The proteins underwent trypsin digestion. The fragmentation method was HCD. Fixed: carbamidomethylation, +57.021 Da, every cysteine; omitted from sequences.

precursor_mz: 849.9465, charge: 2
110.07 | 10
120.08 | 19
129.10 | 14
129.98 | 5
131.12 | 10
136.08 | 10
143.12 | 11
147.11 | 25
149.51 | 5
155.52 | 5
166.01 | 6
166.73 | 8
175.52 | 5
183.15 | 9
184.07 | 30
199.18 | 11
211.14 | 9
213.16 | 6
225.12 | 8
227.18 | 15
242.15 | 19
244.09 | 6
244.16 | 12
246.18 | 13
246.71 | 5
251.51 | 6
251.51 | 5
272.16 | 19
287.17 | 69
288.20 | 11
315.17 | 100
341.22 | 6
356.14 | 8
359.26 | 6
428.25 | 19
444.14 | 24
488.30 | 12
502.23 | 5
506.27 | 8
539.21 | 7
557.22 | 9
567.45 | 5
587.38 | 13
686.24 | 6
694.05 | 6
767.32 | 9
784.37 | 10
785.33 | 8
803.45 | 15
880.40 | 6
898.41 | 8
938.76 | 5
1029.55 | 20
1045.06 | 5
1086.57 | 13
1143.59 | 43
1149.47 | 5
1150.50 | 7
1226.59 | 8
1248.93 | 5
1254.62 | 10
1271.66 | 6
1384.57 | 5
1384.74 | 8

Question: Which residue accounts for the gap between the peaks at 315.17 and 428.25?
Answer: The spacing of 113.08 matches leucine or isoleucine (L/I), whose residue mass is 113.08.

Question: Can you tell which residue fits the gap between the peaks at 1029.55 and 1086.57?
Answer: gap=57.02; residue=glycine (G); residue mass=57.02

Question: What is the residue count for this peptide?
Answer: It has 16 residues.

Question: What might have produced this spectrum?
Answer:
  (carb)-TGILQGGPESEVELVK | 0.99

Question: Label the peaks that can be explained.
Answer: 147.11 = y_1, 246.18 = y_2, 359.26 = y_3, 488.30 = y_4, 587.38 = y_5, 803.45 = y_7, 1029.55 = y_9, 1086.57 = y_10, 1143.59 = y_11, 1271.66 = y_12, 1384.74 = y_13, 315.17 = b_3, 428.25 = b_4, 129.10 = y_1-H2O, 506.27 = y_9-H2O++, 1254.62 = y_12-NH3, 184.07 = b_2-H2O, 287.17 = a_3, 199.18 = int(IL-CO), 213.16 = int(LV), 227.18 = int(IL), 242.15 = int(LQ)

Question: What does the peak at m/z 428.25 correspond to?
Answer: The m/z 428.25 peak is b_4, meaning the first 4 residues (TGIL), charge 1+.